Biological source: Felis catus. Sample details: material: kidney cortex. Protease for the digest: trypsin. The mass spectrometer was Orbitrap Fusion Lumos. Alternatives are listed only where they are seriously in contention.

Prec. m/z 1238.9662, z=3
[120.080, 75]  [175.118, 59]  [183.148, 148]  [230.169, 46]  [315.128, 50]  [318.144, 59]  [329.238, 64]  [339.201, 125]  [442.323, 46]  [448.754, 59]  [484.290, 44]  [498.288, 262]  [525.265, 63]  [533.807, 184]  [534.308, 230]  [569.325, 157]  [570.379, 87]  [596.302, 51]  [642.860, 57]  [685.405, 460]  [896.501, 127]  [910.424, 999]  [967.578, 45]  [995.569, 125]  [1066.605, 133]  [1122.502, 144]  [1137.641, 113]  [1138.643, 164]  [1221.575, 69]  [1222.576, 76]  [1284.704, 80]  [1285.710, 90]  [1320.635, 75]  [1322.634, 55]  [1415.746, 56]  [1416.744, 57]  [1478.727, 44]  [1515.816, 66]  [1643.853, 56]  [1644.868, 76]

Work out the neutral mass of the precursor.
From (m/z − 1.00728) × 3 we get 3713.877 Da.

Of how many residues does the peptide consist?
A total of 33 residues.

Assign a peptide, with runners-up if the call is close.
(+229.16)-VLQDPNVAAFMVEPIQGEAGVVVPDPGYMMGVR
Probability correct: 0.99

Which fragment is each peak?
175.118 y(1)+; 910.424 y(8)+; 1122.502 y(10)+; 1221.575 y(11)+; 1320.635 y(12)+; 329.238 b(1)+; 442.323 b(2)+; 570.379 b(3)+; 685.405 b(4)+; 896.501 b(6)+; 995.569 b(7)+; 1066.605 b(8)+; 1137.641 b(9)+; 1284.704 b(10)+; 1415.746 b(11)+; 1643.853 b(13)+; 967.578 a(7)+; 315.128 internal QGE; 318.144 internal PGY; 339.201 internal PIQ; 525.265 internal PIQGE; 596.302 internal PIQGEA; 120.080 Imm-F; 230.169 cleaved tag; 1222.576 y(11)+ isotope; 1285.710 b(10)+ isotope; 1416.744 b(11)+ isotope; 1644.868 b(13)+ isotope

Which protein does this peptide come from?
Ornithine aminotransferase (OAT, A0ABI7WPD1), residues 218 to 250.

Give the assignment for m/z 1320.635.
The ion at m/z 1320.635 is y(12)+, corresponding to the last 12 residues (VVPDPGYMMGVR), charge 1+.

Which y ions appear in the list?
y1, y8, y10, y11 and y12.